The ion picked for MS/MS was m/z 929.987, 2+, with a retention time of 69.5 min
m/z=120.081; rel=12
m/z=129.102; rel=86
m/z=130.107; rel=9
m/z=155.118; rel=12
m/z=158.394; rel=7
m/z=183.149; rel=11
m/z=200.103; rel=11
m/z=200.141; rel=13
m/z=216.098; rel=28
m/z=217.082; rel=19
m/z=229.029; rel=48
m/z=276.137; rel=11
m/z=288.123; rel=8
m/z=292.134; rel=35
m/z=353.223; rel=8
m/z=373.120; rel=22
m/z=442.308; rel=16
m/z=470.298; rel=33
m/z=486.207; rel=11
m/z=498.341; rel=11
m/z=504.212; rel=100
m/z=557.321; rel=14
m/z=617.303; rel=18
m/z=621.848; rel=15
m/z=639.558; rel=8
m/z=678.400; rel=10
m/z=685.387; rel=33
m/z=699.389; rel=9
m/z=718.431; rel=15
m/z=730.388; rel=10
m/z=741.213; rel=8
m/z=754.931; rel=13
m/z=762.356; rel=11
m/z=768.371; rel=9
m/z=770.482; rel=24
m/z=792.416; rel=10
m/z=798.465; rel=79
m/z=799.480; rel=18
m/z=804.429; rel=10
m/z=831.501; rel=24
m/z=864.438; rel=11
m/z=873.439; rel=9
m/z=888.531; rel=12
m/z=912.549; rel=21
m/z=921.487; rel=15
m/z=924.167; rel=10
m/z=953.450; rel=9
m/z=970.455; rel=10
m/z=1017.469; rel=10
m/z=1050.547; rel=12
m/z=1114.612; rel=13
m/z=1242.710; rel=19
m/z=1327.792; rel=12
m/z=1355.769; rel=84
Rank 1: KAAVKGYLGPEQLPDC[Carbamidomethyl]L
Probability: 0.99
Modifications: carbamidomethylation on C16; Molecular formula: C83H135N21O25S; Calculated mass: 1857.9659 Da; Backbone bonds with an ion: 10 of 16; From protein: Malate dehydrogenase, mitochondrial (MDH2, P40926)
Assigned peaks: b(2) at 200.141; y(2) at 292.134; b(4)-NH3 at 353.223; internal-PDC[Carbamidomethyl] at 373.120; y(4)-H2O at 486.207; b(5) at 498.341; y(4) at 504.212; y(5) at 617.303; b(12)++ at 621.848; b(13)++ at 678.400; b(7) at 718.431; b(8) at 831.501; b(16)++ at 864.438; b(9) at 888.531; precursor-NH3++ at 921.487; y(8)-H2O at 953.450; b(11) at 1114.612; b(13) at 1355.769

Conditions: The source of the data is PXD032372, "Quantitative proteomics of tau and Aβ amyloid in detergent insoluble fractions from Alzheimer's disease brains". Sample origin: Homo sapiens. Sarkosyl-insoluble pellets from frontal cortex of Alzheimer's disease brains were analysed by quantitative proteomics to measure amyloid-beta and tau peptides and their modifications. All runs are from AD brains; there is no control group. Conditions of this sample: material: frontal cortex; clinical group: Alzheimer's disease. The proteins had been digested by Lys-N. Spectra were acquired by HCD fragmentation; the instrument was Orbitrap Eclipse.